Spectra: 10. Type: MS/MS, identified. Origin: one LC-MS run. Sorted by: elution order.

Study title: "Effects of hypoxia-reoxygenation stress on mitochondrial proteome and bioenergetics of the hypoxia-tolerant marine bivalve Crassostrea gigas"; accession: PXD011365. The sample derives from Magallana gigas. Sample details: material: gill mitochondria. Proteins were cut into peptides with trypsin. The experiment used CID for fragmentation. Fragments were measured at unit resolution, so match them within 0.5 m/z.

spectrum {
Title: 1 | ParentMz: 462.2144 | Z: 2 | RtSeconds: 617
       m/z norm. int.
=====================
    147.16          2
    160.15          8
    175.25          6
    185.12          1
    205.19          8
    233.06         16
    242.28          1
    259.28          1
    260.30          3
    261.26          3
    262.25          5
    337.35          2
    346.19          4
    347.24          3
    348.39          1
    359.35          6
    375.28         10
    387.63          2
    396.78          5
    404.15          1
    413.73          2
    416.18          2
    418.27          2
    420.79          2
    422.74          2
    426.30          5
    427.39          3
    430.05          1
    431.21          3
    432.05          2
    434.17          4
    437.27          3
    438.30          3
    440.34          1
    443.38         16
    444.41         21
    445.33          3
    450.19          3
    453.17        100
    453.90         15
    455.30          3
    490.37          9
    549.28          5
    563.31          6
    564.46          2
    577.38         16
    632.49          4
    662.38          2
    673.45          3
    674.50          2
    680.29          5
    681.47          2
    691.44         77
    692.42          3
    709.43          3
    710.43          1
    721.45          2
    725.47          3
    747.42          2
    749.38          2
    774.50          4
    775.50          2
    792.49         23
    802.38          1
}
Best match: MTNSDLSR (confidence 0.99)
Error: -3.9 ppm | Explained intensity: 65%
Fragment matches: 175.25 is y1 | 205.19 is a2 | 233.06 is b2 | 262.25 is y2 | 347.24 is b3 | 375.28 is y3 | 396.78 is y7(2+) | 434.17 is b4 | 453.17 is precursor-18(2+) | 490.37 is y4 | 549.28 is b5 | 577.38 is y5 | 673.45 is y6-18 | 691.44 is y6 | 692.42 is y6 13C | 749.38 is b7 | 774.50 is y7-18 | 792.49 is y7

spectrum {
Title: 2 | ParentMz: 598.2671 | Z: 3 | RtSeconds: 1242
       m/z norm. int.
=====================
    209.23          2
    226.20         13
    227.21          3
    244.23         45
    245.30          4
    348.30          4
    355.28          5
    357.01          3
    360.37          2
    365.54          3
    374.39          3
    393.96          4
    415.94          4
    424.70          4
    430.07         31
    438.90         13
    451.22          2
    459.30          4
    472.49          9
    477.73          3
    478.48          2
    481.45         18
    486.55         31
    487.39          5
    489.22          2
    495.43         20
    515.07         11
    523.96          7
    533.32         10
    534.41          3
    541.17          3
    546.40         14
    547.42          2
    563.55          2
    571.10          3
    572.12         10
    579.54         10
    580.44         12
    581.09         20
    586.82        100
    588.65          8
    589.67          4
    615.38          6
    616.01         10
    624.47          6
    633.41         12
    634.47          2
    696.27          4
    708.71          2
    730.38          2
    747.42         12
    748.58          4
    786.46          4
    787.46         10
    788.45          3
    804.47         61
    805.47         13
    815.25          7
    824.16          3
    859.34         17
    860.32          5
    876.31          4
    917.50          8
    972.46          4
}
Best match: QM(ox)EHGNYLGNSGENVK (confidence 0.99)
Error: -2.9 ppm | Explained intensity: 43%
Fragment matches: 360.37 is y3 | 438.90 is b7(2+) | 459.30 is y9(2+) | 486.55 is b8-18(2+) | 495.43 is b8(2+) | 523.96 is b9(2+) | 546.40 is y5 | 547.42 is y5 13C | 581.09 is b10(2+) | 624.47 is b11(2+) | 633.41 is y6 | 634.47 is y6 13C | 696.27 is b6-17 | 730.38 is y7-17 | 747.42 is y7 | 748.58 is y7 13C | 786.46 is y8-18 | 787.46 is y8-17 | 788.45 is y8-17 13C | 804.47 is y8 | 805.47 is y8 13C | 859.34 is b7-17 | 860.32 is b7-17 13C | 876.31 is b7 | 917.50 is y9 | 972.46 is b8-17

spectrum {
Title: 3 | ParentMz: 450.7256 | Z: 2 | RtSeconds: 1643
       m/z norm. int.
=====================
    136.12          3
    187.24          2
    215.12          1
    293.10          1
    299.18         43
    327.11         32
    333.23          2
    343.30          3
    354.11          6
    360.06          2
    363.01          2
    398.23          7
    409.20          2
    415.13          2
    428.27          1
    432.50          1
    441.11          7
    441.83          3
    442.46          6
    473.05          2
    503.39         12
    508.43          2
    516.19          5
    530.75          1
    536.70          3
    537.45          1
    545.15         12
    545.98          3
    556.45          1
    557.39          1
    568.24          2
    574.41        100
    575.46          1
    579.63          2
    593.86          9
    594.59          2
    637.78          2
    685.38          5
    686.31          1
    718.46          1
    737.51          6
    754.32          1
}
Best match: YYAGLADK (confidence 0.99)
Error: -2.5 ppm | Explained intensity: 69%
Fragment matches: 299.18 is a2 | 327.11 is b2 | 333.23 is y3 | 398.23 is b3 | 441.83 is precursor-18(2+) | 503.39 is y5 | 568.24 is b5 | 574.41 is y6 | 575.46 is y6 13C | 737.51 is y7

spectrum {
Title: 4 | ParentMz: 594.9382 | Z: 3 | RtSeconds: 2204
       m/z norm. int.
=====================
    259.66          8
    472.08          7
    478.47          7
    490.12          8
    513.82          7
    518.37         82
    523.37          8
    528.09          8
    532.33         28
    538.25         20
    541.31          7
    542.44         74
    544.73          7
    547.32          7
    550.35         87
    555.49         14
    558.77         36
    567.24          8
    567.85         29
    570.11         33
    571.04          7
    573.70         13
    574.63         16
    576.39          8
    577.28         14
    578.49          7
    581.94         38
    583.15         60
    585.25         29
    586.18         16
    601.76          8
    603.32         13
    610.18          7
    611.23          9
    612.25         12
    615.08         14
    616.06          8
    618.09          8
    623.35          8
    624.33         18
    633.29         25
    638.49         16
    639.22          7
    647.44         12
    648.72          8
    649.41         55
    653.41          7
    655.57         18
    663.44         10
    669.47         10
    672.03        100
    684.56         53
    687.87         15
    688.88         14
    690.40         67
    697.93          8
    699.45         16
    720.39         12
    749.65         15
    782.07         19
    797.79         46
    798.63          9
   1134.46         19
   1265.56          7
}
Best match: SDDATLSGSQTAMPVM(ox)R (confidence 0.90)
Error: +0.2 ppm | Explained intensity: 37%
Fragment matches: 259.66 is y4(2+) | 490.12 is b5 | 518.37 is y4 | 523.37 is b11-18(2+) | 532.33 is b11(2+) | 547.32 is y10(2+) | 558.77 is b12-18(2+) | 567.85 is b12(2+) | 585.25 is b6-18 | 603.32 is b6 | 624.33 is b13-18(2+) | 633.29 is b13(2+) | 638.49 is y12-18(2+) | 647.44 is y12(2+) | 649.41 is y5 | 690.40 is b7 | 697.93 is y13(2+) | 720.39 is y6 | 782.07 is y15-18(2+) | 1134.46 is b12 | 1265.56 is b13

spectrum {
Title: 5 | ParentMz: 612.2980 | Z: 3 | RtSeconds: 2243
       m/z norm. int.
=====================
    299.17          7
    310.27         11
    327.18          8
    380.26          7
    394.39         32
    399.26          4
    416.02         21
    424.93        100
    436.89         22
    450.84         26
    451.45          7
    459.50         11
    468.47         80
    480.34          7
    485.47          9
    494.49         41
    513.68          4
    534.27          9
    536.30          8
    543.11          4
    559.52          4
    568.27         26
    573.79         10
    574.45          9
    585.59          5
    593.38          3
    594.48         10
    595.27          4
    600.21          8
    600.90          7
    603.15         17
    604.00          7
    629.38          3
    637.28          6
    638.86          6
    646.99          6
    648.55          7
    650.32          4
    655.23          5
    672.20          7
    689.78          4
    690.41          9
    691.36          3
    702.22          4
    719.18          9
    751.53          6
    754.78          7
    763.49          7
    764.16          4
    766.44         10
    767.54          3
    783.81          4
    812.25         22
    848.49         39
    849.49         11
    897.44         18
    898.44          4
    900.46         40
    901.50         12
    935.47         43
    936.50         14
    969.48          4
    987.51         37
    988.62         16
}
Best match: DPGEKYPISPNTPEYK (confidence 0.99)
Error: -3.4 ppm | Explained intensity: 68%
Fragment matches: 310.27 is y2 | 394.39 is b7(2+) | 399.26 is b4 | 424.93 is y7(2+) | 450.84 is b8(2+) | 459.50 is y8-18(2+) | 468.47 is y8(2+) | 485.47 is b9-18(2+) | 494.49 is b9(2+) | 536.30 is y4 | 573.79 is y10(2+) | 637.28 is y5 | 650.32 is b12(2+) | 690.41 is b6 | 691.36 is b6 13C | 719.18 is y12(2+) | 751.53 is y6 | 763.49 is b14(2+) | 812.25 is y14(2+) | 848.49 is y7 | 849.49 is y7 13C | 900.46 is b8 | 901.50 is b8 13C | 935.47 is y8 | 936.50 is y8 13C | 969.48 is b9-18 | 987.51 is b9 | 988.62 is b9 13C

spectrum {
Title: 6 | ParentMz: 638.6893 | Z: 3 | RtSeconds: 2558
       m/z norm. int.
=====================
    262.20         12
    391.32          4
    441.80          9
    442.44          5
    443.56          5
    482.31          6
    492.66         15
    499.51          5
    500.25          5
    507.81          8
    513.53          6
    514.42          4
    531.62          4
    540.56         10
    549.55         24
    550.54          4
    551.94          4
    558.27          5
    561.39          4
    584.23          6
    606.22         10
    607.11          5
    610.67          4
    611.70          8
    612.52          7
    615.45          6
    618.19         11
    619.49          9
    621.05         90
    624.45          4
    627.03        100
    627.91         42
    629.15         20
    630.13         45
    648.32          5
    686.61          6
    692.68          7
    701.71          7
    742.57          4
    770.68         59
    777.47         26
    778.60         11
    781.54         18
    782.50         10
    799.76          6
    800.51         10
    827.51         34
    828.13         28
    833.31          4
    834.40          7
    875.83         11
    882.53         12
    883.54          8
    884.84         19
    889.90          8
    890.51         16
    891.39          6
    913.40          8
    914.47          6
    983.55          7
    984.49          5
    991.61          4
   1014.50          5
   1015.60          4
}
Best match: TQVKEDVLTTGTGAPVGLK (confidence 0.99)
Error: -0.5 ppm | Explained intensity: 14%
Fragment matches: 441.80 is y10-18(2+) | 507.81 is b9(2+) | 513.53 is y5 | 584.23 is y6 | 742.57 is y8 | 800.51 is b7 | 828.13 is b17(2+) | 882.53 is y10-18 | 883.54 is y10-18 13C | 884.84 is b18(2+) | 913.40 is b8 | 1014.50 is b9

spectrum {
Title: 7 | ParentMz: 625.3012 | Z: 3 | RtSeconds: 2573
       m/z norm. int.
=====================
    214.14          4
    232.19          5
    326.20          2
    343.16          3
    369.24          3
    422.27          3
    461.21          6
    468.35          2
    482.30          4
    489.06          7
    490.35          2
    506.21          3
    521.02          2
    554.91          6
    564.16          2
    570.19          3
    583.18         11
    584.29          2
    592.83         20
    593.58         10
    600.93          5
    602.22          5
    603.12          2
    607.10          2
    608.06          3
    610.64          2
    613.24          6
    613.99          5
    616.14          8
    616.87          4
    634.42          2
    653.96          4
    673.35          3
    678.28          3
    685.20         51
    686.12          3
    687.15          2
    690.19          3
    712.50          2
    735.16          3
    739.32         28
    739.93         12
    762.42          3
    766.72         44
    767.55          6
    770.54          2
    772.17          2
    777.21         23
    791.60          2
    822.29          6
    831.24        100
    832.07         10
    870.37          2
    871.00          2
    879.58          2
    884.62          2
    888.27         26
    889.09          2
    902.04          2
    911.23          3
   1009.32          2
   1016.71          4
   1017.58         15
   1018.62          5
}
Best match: VNEYIAGSYDKPDGFAK (confidence 0.99)
Error: -4.1 ppm | Explained intensity: 51%
Fragment matches: 214.14 is b2 | 343.16 is b3 | 422.27 is y4 | 506.21 is b4 | 592.83 is y11(2+) | 616.14 is y6-18 | 634.42 is y6 | 673.35 is b6-17 | 685.20 is y13(2+) | 762.42 is y7 | 766.72 is y14(2+) | 831.24 is y15(2+) | 888.27 is y16(2+)

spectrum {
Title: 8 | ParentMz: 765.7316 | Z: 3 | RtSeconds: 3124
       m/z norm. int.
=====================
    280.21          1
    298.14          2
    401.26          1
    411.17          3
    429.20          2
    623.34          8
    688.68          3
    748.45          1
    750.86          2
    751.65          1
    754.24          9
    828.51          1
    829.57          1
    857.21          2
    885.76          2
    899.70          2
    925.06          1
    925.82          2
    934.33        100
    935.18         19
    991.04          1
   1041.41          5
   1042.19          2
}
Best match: ITTIPGPDPTTKEDGNLADIAR (confidence 0.90)
Error: -1.1 ppm | Explained intensity: 75% | Organism: Magallana gigas
Fragment matches: 411.17 is b4-18 | 429.20 is b4 | 623.34 is y18(3+) | 754.24 is y7-18 or b15-17(2+) | 934.33 is y18(2+) | 1041.41 is y20(2+)

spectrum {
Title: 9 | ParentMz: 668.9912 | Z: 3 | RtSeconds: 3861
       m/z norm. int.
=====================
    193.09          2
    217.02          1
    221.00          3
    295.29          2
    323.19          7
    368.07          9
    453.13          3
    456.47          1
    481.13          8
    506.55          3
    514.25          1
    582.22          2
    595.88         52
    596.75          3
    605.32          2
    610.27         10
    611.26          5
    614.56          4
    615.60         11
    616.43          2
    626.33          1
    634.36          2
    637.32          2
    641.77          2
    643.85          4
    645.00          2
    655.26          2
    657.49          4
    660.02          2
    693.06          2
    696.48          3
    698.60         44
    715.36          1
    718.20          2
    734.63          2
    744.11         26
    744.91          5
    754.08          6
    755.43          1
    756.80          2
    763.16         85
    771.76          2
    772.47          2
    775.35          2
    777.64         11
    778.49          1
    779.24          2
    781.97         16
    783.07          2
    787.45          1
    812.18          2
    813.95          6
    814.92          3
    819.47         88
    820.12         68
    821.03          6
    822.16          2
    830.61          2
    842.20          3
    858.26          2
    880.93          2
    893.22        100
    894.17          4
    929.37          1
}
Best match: GYFIEPTVFADVKDEM(ox)K (confidence 0.90)
Error: -1.6 ppm | Explained intensity: 61%
Fragment matches: 221.00 is b2 | 368.07 is b3 | 481.13 is b4 | 595.88 is y15(3+) | 610.27 is b5 | 611.26 is b5 13C | 698.60 is y12(2+) | 763.16 is y13(2+) | 819.47 is y14(2+) | 893.22 is y15(2+)

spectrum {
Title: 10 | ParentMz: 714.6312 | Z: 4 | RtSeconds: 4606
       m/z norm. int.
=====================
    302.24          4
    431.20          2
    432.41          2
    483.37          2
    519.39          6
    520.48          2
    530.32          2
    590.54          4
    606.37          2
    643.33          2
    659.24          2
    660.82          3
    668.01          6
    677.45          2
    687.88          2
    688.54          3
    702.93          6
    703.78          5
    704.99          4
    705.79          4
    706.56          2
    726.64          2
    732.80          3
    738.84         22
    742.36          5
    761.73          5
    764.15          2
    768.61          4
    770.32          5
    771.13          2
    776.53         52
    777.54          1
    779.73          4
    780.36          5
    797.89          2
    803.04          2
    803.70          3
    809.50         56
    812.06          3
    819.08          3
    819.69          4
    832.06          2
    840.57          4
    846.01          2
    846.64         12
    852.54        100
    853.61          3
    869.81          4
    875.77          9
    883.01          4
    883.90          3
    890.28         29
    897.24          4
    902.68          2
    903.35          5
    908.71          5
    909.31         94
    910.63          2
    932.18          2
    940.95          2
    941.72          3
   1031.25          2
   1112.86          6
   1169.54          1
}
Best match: MGIEVLSFTIKDINDRVEYLSSLGR (confidence 0.99)
Error: +2.0 ppm | Explained intensity: 72%
Fragment matches: 302.24 is b3 | 431.20 is b4 | 519.39 is y5 | 520.48 is y5 13C | 530.32 is b5 | 643.33 is b6 | 668.01 is b12(2+) | 738.84 is y19(3+) | 776.53 is y20(3+) | 809.50 is y21(3+) | 819.08 is y14(2+) | 852.54 is y22(3+) | 875.77 is b23(3+) | 883.01 is y15(2+) | 890.28 is y23(3+) | 909.31 is y24(3+)